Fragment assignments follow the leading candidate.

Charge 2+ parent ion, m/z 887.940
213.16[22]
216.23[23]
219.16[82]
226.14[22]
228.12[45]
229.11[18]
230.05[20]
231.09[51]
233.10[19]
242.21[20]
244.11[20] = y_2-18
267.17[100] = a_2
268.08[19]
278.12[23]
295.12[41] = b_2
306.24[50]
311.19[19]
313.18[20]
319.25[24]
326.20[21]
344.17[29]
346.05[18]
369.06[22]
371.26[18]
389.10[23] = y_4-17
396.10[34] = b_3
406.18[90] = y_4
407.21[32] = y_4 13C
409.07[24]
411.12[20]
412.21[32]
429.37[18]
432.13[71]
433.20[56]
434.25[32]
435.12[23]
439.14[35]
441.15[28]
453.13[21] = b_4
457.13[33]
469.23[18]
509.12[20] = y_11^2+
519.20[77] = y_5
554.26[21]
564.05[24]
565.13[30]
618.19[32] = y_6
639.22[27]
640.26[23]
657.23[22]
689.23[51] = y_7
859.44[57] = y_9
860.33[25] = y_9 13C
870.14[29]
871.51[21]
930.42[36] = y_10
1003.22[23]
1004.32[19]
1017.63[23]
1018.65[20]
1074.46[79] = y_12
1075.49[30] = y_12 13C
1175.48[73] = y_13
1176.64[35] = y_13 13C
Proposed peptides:
1) YMTGFTGSAGLAVISGDK: very high, 99%
Chemical formula: C78H123N19O26S
Calculated monoisotopic mass: 1773.8607 Da
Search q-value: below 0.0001

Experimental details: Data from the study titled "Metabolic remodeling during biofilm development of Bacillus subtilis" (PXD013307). Material from Bacillus subtilis subsp. subtilis NCIB 3610 = ATCC 6051 = DSM 10 was analysed. Cell pellets lysed in 6 M guanidine HCl with heating, methanol precipitation, reduction/alkylation (TCEP/CAA) in urea, overnight trypsin digestion, Strata-X desalting; peptides analysed by nanoLC-MS/MS on Orbitrap instruments. Recorded for this sample: strain: NCIB 3610; material: pellicle biofilm cells; time: 32 h. Proteolysis: trypsin. Method used for fragmentation: HCD. Fragments were measured at unit resolution, so match them within 0.5 m/z.